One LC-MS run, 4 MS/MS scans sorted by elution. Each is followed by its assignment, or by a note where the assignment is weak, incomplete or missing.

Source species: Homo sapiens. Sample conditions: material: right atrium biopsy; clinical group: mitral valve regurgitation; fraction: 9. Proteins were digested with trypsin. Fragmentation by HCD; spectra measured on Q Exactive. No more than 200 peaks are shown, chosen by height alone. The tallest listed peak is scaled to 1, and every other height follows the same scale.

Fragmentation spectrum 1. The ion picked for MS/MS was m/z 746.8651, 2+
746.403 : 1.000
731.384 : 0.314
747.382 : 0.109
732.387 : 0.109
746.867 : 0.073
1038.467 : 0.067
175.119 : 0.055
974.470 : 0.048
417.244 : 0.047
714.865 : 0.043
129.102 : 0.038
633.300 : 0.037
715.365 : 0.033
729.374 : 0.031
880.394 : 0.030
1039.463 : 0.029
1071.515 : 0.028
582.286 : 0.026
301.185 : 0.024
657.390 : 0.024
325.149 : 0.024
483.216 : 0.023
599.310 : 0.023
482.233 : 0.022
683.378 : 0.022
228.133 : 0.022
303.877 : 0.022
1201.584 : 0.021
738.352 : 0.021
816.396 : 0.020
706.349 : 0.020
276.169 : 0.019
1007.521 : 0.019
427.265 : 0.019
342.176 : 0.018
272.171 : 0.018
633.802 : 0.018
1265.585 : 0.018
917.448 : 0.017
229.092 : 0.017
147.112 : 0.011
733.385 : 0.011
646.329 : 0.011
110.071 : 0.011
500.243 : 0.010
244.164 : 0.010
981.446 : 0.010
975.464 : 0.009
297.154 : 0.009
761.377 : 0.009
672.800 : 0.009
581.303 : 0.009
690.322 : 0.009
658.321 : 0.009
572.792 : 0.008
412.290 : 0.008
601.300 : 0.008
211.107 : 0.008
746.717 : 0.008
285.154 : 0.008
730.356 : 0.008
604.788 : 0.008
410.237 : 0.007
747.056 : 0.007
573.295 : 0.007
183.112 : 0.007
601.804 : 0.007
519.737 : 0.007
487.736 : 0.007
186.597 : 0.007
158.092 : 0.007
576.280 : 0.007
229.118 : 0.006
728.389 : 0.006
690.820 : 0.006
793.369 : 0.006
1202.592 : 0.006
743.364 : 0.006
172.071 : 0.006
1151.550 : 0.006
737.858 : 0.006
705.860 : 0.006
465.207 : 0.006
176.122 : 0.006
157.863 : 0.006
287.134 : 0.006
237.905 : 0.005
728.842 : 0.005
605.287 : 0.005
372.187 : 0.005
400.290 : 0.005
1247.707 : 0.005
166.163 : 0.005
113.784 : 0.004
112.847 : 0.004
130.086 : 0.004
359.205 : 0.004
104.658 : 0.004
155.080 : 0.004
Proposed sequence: LNGGLGTSM[+15.9949]GC[+57.0215]KGPK
Match probability: 99%
Molecular formula: C60H105N19O21S2 | Monoisotopic mass: 1491.7174 Da | Precursor neutral mass: 1491.716 Da
Assigned peaks: 129.102 y1-H2O, 130.086 y1-NH3, 147.112 y1, 211.107 b2-NH3, 228.133 b2, 229.092 internal NGG, 244.164 y2, 285.154 b3, 301.185 y3, 325.149 b4-NH3, 342.176 b4, 487.736 y10-CH4SO++, 519.737 y10++, 572.792 y12-CH4SO++, 573.295 y12-CH4SO++ iso1, 576.280 y11++, 601.300 y13-CH4SO++, 601.804 y13-CH4SO++ iso1, 604.788 y12++, 605.287 y12++ iso1, 633.300 y13++, 633.802 y13++ iso1, 646.329 y6, 658.321 y14-CH4SO++, 690.322 y14++, 690.820 y14++ iso1, 714.865 precursor-CH4SO++, 715.365 precursor-CH4SO++ iso1, 737.858 precursor-H2O++, 738.352 precursor-NH3++, 746.867 precursor++, 793.369 y7, 816.396 y8-CH4SO, 880.394 y8, 917.448 y9-CH4SO, 974.470 y10-CH4SO, 981.446 y9, 1038.467 y10, 1039.463 y10 iso1, 1151.550 y11, 1265.585 y13

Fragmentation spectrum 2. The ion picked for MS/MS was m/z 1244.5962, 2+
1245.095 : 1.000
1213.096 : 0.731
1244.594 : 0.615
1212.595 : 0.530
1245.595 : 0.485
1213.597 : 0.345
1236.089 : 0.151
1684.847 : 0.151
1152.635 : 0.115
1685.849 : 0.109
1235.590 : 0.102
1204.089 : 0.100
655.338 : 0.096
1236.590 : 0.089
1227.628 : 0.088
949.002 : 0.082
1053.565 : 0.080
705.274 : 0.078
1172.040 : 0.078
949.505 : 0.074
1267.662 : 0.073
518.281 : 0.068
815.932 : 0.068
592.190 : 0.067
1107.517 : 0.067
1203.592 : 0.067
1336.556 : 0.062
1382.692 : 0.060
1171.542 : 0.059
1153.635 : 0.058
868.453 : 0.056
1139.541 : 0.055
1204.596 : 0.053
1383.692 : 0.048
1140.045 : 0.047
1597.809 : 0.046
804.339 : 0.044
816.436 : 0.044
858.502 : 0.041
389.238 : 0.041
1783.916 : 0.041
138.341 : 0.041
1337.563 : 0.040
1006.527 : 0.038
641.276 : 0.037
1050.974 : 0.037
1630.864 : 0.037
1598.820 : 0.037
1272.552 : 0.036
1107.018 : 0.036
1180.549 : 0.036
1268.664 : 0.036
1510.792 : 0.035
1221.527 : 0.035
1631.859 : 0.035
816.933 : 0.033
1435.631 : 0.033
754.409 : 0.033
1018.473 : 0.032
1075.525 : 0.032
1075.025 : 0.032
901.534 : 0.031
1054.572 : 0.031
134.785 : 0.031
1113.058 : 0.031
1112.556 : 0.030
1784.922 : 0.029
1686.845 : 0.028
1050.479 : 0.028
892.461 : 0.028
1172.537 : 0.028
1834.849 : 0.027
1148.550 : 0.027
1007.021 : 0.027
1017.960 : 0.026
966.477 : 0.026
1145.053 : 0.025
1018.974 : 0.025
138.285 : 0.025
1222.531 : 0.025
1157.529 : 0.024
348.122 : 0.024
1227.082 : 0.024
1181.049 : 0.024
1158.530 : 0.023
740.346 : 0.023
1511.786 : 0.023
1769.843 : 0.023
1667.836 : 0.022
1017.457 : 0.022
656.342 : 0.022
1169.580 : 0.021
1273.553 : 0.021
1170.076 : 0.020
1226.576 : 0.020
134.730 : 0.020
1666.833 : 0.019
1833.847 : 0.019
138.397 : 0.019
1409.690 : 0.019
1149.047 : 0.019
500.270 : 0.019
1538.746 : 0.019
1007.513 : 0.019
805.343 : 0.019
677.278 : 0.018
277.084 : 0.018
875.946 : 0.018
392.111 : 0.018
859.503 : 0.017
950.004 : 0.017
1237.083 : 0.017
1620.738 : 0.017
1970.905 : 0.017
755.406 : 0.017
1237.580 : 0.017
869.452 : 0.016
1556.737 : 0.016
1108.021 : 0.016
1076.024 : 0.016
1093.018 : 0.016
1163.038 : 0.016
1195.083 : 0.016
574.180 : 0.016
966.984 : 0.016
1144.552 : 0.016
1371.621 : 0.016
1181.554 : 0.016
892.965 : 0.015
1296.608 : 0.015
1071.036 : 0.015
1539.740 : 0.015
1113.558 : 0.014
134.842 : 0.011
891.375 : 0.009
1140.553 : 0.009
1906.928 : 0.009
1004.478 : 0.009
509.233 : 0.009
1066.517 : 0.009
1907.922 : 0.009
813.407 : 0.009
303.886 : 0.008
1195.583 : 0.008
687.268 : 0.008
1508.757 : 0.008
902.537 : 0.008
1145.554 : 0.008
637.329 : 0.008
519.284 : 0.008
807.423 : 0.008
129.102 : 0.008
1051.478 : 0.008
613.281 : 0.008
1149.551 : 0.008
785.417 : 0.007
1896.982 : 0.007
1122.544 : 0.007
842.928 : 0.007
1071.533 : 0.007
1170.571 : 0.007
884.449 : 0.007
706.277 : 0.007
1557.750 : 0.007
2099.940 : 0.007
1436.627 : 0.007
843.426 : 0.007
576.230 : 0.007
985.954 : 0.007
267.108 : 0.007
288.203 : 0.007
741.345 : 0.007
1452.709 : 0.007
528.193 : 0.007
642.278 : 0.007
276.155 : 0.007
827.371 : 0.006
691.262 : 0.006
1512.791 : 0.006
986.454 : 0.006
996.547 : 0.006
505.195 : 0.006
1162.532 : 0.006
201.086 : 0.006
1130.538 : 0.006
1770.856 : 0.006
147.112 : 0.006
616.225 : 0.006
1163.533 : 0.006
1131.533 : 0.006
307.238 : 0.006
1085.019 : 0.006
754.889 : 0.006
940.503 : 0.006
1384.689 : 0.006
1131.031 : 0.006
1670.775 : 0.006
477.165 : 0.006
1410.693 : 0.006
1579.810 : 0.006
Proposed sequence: AEM[+15.9949]EDLVSSKDDVGKNVHELEK
Match probability: 99%
Molecular formula: C103H170N28O41S | Monoisotopic mass: 2487.1799 Da | Precursor neutral mass: 2487.178 Da
Assigned peaks: 129.102 y1-H2O, 147.112 y1, 201.086 b2, 267.108 internal HE, 276.155 y2, 277.084 internal EM[+15.9949], 348.122 b3, 389.238 y3, 392.111 internal M[+15.9949]ED, 477.165 b4, 500.270 y4-H2O, 505.195 internal M[+15.9949]EDL, 509.233 internal HELE, 518.281 y4, 519.284 y4 iso1, 528.193 b5-CH4SO, 574.180 b5-H2O, 592.190 b5, 637.329 y5-H2O, 641.276 b6-CH4SO, 642.278 b6-CH4SO iso1, 655.338 y5, 656.342 y5 iso1, 677.278 a6, 687.268 b6-H2O, 705.274 b6, 706.277 b6 iso1, 740.346 b7-CH4SO, 741.345 b7-CH4SO iso1, 754.409 y6, 755.406 y6 iso1, 804.339 b7, 805.343 b7 iso1, 827.371 b8-CH4SO, 842.928 y15++, 843.426 y15++ iso1, 868.453 y7, 869.452 y7 iso1, 891.375 b8, 892.461 y16++, 892.965 y16++ iso1, 949.002 y17++, 949.505 y17++ iso1, 950.004 y17++ iso2, 985.954 b18++, 986.454 b18++ iso1, 996.547 y8, 1050.479 b19++, 1050.974 b19++ iso1, 1051.478 b19++ iso2, 1053.565 y9, 1054.572 y9 iso1, 1071.036 y19++, 1071.533 y19++ iso1, 1107.018 b20++, 1107.517 b20++ iso1, 1108.021 b20++ iso2, 1112.556 y20-CH4SO++, 1113.058 y20-CH4SO++ iso1, 1113.558 y20-CH4SO++ iso2, 1144.552 y20++, 1145.053 y20++ iso1, 1145.554 y20++ iso2, 1152.635 y10, 1153.635 y10 iso1, 1157.529 b11-CH4SO, 1158.530 b11-CH4SO iso1, 1162.532 b21-H2O++, 1163.038 b21-NH3++, 1163.533 b21-NH3++ iso1, 1171.542 b21++, 1172.040 b21++ iso1, 1172.537 b21++ iso2, 1212.595 precursor-CH4SO++, 1213.096 precursor-CH4SO++ iso1, 1213.597 precursor-CH4SO++ iso2, 1221.527 b11, 1222.531 b11 iso1, 1235.590 precursor-H2O++, 1236.089 precursor-H2O++ iso1, 1236.590 precursor-H2O++ iso2, 1237.083 precursor-H2O++ iso3, 1244.594 precursor++, 1245.095 precursor++ iso1, 1245.595 precursor++ iso2, 1267.662 y11, 1268.664 y11 iso1, 1272.552 b12-CH4SO, 1273.553 b12-CH4SO iso1, 1336.556 b12, 1337.563 b12 iso1, 1371.621 b13-CH4SO, 1382.692 y12, 1383.692 y12 iso1, 1384.689 y12 iso2, 1435.631 b13, 1436.627 b13 iso1, 1510.792 y13, 1511.786 y13 iso1, 1512.791 y13 iso2, 1556.737 b15-CH4SO, 1557.750 b15-CH4SO iso1, 1579.810 y14-H2O, 1597.809 y14, 1598.820 y14 iso1, 1620.738 b15, 1666.833 y15-H2O, 1667.836 y15-H2O iso1, 1670.775 b16-CH4SO, 1684.847 y15, 1685.849 y15 iso1, 1686.845 y15 iso2, 1769.843 b17-CH4SO, 1770.856 b17-CH4SO iso1, 1783.916 y16, 1784.922 y16 iso1, 1833.847 b17, 1834.849 b17 iso1, 1896.982 y17, 1970.905 b18, 2099.940 b19

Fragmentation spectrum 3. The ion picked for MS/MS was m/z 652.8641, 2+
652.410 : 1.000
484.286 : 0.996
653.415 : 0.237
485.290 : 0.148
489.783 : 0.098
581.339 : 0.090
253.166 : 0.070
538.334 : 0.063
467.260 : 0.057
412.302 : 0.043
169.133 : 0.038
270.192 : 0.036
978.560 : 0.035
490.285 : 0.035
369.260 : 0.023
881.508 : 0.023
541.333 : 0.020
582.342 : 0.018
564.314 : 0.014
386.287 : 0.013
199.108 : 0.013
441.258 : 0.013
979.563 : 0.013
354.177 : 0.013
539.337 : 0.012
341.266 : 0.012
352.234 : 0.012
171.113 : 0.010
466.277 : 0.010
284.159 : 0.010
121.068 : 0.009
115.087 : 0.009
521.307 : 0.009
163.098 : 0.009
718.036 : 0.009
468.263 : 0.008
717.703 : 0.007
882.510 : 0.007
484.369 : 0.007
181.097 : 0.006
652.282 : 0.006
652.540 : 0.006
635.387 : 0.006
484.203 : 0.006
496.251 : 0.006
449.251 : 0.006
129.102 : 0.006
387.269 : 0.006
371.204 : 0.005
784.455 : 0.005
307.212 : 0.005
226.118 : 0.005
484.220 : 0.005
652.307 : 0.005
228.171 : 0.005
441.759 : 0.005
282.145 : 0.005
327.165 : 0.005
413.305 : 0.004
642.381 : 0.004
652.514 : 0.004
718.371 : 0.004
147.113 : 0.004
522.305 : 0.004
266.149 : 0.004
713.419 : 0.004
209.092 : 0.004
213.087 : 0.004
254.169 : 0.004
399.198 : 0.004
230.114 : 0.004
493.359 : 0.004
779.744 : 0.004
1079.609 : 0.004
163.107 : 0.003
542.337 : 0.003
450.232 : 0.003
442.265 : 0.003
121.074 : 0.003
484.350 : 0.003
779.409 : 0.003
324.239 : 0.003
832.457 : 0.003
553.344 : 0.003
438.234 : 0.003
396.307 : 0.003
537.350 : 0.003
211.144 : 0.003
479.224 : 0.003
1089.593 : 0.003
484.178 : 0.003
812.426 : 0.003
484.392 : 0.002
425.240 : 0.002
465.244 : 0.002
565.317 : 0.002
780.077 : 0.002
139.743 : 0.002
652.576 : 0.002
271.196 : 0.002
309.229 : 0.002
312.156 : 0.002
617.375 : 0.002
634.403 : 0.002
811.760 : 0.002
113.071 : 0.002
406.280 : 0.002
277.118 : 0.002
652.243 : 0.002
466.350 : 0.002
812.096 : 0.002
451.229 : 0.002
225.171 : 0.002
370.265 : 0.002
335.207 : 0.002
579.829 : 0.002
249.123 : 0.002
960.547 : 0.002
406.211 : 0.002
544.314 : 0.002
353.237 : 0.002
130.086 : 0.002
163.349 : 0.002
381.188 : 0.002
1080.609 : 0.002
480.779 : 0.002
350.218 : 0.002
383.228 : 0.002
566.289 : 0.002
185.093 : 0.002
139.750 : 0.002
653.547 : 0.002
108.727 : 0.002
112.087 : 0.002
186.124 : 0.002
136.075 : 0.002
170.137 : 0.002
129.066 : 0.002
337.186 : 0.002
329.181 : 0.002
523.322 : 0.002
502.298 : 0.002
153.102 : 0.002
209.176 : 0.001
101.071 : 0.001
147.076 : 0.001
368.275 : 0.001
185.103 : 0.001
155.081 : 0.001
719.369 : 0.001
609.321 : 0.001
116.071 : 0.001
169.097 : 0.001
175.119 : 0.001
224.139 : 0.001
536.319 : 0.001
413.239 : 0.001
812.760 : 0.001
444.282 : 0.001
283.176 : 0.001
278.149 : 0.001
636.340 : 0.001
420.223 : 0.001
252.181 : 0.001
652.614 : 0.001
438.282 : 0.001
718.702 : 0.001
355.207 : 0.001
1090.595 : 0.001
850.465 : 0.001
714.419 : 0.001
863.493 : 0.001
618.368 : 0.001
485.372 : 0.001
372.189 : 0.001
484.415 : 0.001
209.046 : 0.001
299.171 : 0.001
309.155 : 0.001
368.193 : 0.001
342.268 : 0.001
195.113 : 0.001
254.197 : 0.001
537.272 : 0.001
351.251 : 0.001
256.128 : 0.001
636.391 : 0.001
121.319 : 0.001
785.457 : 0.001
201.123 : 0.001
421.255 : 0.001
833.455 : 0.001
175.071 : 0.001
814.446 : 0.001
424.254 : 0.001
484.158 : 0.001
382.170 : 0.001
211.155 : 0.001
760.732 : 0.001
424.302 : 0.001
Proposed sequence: GAPTPPAATPPSLK
Match probability: 60%
Precursor neutral mass: 1303.714 Da
Assigned peaks: 101.071 a2, 129.066 b2, 129.102 y1-H2O, 130.086 y1-NH3, 147.113 y1, 226.118 b3, 299.171 a4, 309.155 b4-H2O, 327.165 b4, 406.211 b5-H2O, 441.258 y9++, 441.759 y9++ iso1, 442.265 y9++ iso2, 444.282 y4, 480.779 y10-H2O++, 489.783 y10++, 490.285 y10++ iso1, 523.322 y5-H2O, 541.333 y5, 542.337 y5 iso1, 579.829 y12-H2O++, 642.381 y6, 713.419 y7, 714.419 y7 iso1, 784.455 y8, 785.457 y8 iso1, 863.493 y9-H2O, 881.508 y9, 882.510 y9 iso1, 960.547 y10-H2O, 978.560 y10, 979.563 y10 iso1, 1079.609 y11, 1080.609 y11 iso1

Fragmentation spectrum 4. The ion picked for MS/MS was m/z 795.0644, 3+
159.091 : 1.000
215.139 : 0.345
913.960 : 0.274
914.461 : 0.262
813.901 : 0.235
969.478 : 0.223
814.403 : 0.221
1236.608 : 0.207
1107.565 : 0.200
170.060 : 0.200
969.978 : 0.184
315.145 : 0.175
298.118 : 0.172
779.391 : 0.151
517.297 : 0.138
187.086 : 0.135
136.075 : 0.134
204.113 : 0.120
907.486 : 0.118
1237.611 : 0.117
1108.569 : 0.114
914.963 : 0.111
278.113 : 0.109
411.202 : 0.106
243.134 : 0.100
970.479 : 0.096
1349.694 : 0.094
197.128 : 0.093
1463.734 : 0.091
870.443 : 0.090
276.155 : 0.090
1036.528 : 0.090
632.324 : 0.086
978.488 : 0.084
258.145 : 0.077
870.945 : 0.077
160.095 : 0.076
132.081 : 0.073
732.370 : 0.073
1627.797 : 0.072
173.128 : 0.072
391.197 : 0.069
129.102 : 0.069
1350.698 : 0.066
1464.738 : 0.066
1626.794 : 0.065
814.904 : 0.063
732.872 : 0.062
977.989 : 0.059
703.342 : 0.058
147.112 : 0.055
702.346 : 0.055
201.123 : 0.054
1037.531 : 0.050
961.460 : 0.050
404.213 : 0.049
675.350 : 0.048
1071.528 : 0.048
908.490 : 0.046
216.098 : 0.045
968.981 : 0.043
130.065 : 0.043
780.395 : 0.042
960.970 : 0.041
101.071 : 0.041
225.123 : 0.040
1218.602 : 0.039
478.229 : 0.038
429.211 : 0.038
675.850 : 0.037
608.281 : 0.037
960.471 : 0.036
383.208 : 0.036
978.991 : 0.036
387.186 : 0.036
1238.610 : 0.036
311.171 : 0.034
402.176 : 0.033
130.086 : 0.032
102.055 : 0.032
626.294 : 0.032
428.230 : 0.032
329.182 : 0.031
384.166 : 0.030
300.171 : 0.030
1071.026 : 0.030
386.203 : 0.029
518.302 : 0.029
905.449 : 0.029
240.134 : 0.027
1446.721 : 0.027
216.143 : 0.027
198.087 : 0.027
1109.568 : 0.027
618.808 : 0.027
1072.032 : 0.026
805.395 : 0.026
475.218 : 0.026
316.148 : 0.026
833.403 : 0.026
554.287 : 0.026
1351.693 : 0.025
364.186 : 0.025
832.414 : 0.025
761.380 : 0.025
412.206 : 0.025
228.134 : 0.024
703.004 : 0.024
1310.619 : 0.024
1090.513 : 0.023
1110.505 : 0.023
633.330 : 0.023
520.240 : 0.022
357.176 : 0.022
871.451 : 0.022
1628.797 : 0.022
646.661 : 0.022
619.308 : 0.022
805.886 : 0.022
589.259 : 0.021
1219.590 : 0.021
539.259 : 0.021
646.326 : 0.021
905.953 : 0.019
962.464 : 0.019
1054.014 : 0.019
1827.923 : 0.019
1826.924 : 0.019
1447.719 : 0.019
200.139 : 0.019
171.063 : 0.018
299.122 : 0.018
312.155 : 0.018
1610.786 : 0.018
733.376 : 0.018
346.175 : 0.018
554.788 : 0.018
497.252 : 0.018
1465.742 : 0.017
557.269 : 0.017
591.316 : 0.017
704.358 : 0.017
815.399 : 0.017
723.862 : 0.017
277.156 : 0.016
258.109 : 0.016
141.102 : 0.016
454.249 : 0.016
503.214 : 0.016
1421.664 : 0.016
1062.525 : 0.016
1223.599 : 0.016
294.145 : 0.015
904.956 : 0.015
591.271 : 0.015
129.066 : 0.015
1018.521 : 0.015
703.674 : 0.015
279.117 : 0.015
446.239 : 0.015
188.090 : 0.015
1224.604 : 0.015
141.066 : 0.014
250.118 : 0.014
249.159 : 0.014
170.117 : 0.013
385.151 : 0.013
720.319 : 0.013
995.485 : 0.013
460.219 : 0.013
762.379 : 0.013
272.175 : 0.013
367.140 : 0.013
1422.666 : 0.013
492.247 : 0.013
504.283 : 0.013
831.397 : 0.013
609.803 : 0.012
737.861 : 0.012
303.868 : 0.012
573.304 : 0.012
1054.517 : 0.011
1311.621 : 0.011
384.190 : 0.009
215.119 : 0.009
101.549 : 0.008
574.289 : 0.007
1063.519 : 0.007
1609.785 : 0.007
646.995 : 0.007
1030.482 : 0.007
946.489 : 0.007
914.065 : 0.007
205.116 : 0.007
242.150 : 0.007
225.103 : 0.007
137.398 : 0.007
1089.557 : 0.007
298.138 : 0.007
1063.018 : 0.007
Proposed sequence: ELWQSIYNLEAEKFDLQEK
Match probability: 99%
Molecular formula: C109H163N25O35 | Monoisotopic mass: 2382.1743 Da | Precursor neutral mass: 2382.171 Da
Assigned peaks: 101.071 immonium Q, 102.055 a1, 129.102 y1-H2O, 130.086 y1-NH3, 136.075 immonium Y, 147.112 y1, 159.091 immonium W, 160.095 immonium W iso1, 173.128 internal SI-CO, 198.087 internal QS-H2O, 200.139 internal NL-CO, 201.123 internal SI, 215.139 a2, 216.098 internal QS, 216.143 a2 iso1, 225.123 b2-H2O, 228.134 internal NL, 242.150 internal LQ, 243.134 b2, 249.159 internal IY-CO, 250.118 internal YN-CO, 258.109 internal QE, 258.145 y2-H2O, 272.175 internal LW-CO, 276.155 y2, 277.156 internal IY, 278.113 internal YN, 279.117 internal YN iso1, 300.171 internal LW, 311.171 internal QSI-H2O, 315.145 internal WQ, 316.148 internal WQ iso1, 329.182 internal QSI, 346.175 internal SIY-H2O, 357.176 internal NLE, 364.186 internal SIY, 384.166 internal WQS-H2O, 386.203 y3-H2O, 387.186 y3-NH3, 391.197 internal IYN, 402.176 internal WQS, 404.213 y3, 411.202 b3-H2O, 412.206 b3-H2O iso1, 428.230 internal LWQ, 429.211 b3, 454.249 y7++, 478.229 internal SIYN, 492.247 internal QSIY, 504.283 internal IYNL, 517.297 y4, 518.302 y4 iso1, 520.240 internal YNLE, 539.259 b4-H2O, 554.287 y9++, 554.788 y9++ iso1, 557.269 b4, 609.803 y10-H2O++, 618.808 y10++, 619.308 y10++ iso1, 626.294 b5-H2O, 632.324 y5, 633.330 y5 iso1, 675.350 y11++, 675.850 y11++ iso1, 723.862 y12-NH3++, 732.370 y12++, 732.872 y12++ iso1, 733.376 y12++ iso2, 761.380 y6-H2O, 762.379 y6-H2O iso1, 779.391 y6, 780.395 y6 iso1, 805.395 y13-NH3++, 813.901 y13++, 814.403 y13++ iso1, 814.904 y13++ iso2, 815.399 y13++ iso3, 870.443 y14++, 870.945 y14++ iso1, 871.451 y14++ iso2, 904.956 y15-H2O++, 905.449 y15-NH3++, 905.953 y15-NH3++ iso1, 907.486 y7, 908.490 y7 iso1, 913.960 y15++, 914.461 y15++ iso1, 914.963 y15++ iso2, 968.981 y16-H2O++, 969.478 y16-NH3++, 969.978 y16-NH3++ iso1, 970.479 y16-NH3++ iso2, 977.989 y16++, 978.488 y16++ iso1, 978.991 y16++ iso2, 1018.521 y8-H2O, 1036.528 y8, 1037.531 y8 iso1, 1062.525 y17-NH3++, 1063.018 y17-NH3++ iso1, 1063.519 y17-NH3++ iso2, 1071.026 y17++, 1071.528 y17++ iso1, 1072.032 y17++ iso2, 1089.557 y9-H2O, 1107.565 y9, 1108.569 y9 iso1, 1109.568 y9 iso2, 1218.602 y10-H2O, 1236.608 y10, 1237.611 y10 iso1, 1238.610 y10 iso2, 1349.694 y11, 1350.698 y11 iso1, 1351.693 y11 iso2, 1463.734 y12, 1464.738 y12 iso1, 1465.742 y12 iso2, 1609.785 y13-NH3, 1626.794 y13, 1627.797 y13 iso1, 1628.797 y13 iso2, 1826.924 y15, 1827.923 y15 iso1